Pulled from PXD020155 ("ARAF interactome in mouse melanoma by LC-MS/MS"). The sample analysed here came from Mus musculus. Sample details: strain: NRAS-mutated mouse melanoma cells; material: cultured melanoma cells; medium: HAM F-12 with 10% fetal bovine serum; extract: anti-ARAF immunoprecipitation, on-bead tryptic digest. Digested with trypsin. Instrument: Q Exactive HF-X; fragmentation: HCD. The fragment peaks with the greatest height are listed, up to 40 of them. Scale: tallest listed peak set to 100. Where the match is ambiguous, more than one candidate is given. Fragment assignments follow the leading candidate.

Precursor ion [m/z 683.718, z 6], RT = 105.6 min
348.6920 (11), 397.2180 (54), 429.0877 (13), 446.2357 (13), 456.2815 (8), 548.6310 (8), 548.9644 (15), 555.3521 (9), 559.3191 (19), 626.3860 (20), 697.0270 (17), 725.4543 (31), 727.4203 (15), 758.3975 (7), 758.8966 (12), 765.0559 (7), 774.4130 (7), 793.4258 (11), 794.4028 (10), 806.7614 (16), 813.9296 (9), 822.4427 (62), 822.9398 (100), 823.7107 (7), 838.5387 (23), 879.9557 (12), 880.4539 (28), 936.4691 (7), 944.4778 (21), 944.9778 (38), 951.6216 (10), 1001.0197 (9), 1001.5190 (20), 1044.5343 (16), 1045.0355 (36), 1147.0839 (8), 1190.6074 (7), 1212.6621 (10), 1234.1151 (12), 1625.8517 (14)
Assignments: 446.2357 [y4+] | 559.3191 [y5+ +I] | 348.6920 [y6++ +H] | 793.4258 [y7+ +P] | 397.2180 [y7++] | 774.4130 [y21+++] | 806.7614 [y22+++ +P]
Peptide: LLGDINWLRPFLKIPSAELRPLFSILEGDPHISSPR
Confidence in the match: possible
Close rivals: none
Precursor neutral mass: 4096.264 Da